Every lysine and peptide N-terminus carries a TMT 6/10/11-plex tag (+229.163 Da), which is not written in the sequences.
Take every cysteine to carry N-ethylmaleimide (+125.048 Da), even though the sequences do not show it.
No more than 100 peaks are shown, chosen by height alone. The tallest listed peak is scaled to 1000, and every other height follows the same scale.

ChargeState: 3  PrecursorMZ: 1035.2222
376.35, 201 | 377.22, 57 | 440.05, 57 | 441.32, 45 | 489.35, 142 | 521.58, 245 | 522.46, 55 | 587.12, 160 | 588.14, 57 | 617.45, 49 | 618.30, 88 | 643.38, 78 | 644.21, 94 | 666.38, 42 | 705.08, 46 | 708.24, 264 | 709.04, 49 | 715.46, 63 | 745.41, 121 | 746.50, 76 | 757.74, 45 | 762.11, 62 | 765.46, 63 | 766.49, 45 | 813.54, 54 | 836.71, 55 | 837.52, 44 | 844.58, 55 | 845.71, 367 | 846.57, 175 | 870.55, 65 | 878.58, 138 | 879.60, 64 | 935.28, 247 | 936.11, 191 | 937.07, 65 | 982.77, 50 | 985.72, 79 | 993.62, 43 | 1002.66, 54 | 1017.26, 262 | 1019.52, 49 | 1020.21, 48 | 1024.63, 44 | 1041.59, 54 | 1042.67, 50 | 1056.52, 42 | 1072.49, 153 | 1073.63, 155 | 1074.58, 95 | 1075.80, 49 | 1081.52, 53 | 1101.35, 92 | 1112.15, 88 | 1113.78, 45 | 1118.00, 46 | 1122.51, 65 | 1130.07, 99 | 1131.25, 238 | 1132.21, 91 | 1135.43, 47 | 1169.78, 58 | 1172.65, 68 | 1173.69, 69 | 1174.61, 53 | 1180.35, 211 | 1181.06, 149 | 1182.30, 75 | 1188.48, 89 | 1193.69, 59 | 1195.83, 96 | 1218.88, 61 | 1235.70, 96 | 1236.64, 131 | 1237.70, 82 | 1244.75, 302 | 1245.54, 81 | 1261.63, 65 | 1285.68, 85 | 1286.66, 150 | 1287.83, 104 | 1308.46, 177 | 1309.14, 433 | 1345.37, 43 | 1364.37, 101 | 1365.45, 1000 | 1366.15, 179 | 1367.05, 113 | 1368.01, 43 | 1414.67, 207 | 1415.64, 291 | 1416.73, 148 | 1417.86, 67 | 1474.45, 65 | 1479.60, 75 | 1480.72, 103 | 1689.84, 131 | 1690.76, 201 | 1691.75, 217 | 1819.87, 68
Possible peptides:
#1 HGLEVIYMIEPIDEYCVQQLK (99%)
Formula: C136[13C]8H225N29[15N]2O40S2 | Calculated mass: 3102.6176 Da | Bonds covered: 16 of 20 | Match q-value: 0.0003 | Source protein: Heat shock protein HSP 90-alpha (Hsp90aa1, P07901) | Taxon: Mus musculus | Order not fixed by the main ion series: H1-E4, P11-I12
Fragment annotation:
- 376.35: y1
- 489.35: y2
- 617.45: y3
- 745.41: y4
- 844.58: y5
- 1072.49: y6
- 1235.70: y7
- 618.30: y7(2+)
- 1479.60: y9
- 1689.84: y11
- 845.71: y11(2+)
- 1113.78: y15(2+)
- 666.38: b4
- 765.46: b5
- 878.58: b6
- 1041.59: b7
- 521.58: b7(2+)
- 1172.65: b8
- 587.12: b8(2+)
- 1285.68: b9
- 643.38: b9(2+)
- 1414.67: b10
- 708.24: b10(2+)
- 870.55: b13(2+)
- 935.28: b14(2+)
- 1180.35: b17(2+)
- 1308.46: b19(2+)
- 1364.37: b20(2+) or y8
- 377.22: y1 13C
- 746.50: y4 13C
- 879.60: b6 13C

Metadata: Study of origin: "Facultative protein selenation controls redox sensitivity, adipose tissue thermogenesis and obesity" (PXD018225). Species of origin: Mus musculus. The sample was digested using trypsin. Measured on LTQ Orbitrap Velos (CID). MS2 resolution: low (0.5 m/z tolerance).